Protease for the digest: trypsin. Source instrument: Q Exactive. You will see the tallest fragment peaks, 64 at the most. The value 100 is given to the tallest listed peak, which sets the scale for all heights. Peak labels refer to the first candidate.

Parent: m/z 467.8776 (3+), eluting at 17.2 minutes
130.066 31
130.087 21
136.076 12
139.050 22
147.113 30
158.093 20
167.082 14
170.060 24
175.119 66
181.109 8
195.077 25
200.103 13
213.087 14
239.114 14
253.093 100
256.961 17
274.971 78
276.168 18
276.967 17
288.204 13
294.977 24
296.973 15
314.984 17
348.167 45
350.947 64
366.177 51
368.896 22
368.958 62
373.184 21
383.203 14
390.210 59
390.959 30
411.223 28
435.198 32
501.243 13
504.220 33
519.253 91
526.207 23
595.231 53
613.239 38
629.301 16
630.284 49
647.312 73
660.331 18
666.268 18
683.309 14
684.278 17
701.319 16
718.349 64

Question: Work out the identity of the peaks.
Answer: y1 (175.119), y2 (276.168), y3 (390.210), y4 (519.253), y5 (647.312), y6 (718.349), b2 (253.093), b3 (366.177), b4 (526.207), b5 (613.239), b6 (684.278), y1-NH3 (158.093), y3-NH3 (373.184), y4-H2O (501.243), y5-H2O (629.301), y5-NH3 (630.284), y6-NH3 (701.319), b3-H2O (348.167), b5-H2O (595.231), b6-H2O (666.268), internal AQ (200.103)

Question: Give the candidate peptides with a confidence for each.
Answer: HDLC[Carbamidomethyl]SAAQENTR - 0.99